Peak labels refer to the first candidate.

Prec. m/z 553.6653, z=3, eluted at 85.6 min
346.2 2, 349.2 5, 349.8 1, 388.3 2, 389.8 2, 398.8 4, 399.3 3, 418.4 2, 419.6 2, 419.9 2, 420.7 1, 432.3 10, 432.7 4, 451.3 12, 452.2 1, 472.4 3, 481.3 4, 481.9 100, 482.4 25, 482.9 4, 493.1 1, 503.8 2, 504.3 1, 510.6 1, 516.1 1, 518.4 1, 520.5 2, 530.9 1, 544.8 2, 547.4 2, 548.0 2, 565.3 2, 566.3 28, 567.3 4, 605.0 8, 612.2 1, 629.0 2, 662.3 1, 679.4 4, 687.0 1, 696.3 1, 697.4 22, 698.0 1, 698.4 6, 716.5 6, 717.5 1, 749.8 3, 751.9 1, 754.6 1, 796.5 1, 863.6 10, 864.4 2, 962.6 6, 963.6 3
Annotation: 451.3 y1 +K[+304.2071] | 432.7 y5 2+ | 481.9 y6 2+ +V | 418.4 b1 +[+304.2071]-I | 605.0 b8 2+ | 452.2 y1 isotope
Putative peptide: [+304.2071]-IFMVLEGNK[+304.2071]
Reliability: moderate

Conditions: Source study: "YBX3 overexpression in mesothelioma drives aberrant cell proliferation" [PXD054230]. Sample: Homo sapiens. Conditions of this sample: material: cultured cells; mixed conditions: mesothelioma patient-derived cell lines 7T, 8T, 13T and healthy primary control cells. The digestion used trypsin. Acquisition: CID on Orbitrap Fusion Lumos. Low-resolution MS/MS; allow 0.5 m/z on fragment masses.